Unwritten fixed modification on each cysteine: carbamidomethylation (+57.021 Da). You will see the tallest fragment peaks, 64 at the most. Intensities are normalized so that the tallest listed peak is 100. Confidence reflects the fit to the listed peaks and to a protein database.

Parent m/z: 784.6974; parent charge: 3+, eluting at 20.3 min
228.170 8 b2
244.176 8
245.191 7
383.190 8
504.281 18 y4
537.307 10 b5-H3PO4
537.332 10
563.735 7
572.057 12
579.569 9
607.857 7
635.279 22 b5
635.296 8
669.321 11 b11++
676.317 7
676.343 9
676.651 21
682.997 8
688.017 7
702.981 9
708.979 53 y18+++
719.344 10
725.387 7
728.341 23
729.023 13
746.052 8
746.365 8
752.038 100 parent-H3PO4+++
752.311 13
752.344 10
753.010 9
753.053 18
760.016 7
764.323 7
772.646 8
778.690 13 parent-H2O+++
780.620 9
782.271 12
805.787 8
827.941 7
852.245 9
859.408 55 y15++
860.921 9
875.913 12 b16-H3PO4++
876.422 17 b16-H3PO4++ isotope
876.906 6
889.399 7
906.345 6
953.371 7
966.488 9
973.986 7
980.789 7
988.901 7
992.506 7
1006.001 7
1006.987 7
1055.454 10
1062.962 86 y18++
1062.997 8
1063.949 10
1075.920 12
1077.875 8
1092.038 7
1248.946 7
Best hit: VKPET[+79.9663]PPRQSHSGSIS[+79.9663]PYPK
Posterior probability: 25%
Also possible: VKPET[+79.9663]PPRQSHS[+79.9663]GSISPYPK (prob. 25%); VKPET[+79.9663]PPRQSHSGS[+79.9663]ISPYPK (prob. 10%)
The doubt is over which residue is modified.
Observed mass: 2351.070 Da

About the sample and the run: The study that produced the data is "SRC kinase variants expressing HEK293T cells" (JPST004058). The sample comes from Homo sapiens. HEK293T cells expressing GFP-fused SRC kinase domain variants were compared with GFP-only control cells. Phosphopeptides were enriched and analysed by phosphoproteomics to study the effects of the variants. The sample: strain: HEK293T; material: cell lysate; extract: TiO2 phosphopeptide enrichment. Enzyme used for proteolysis: trypsin.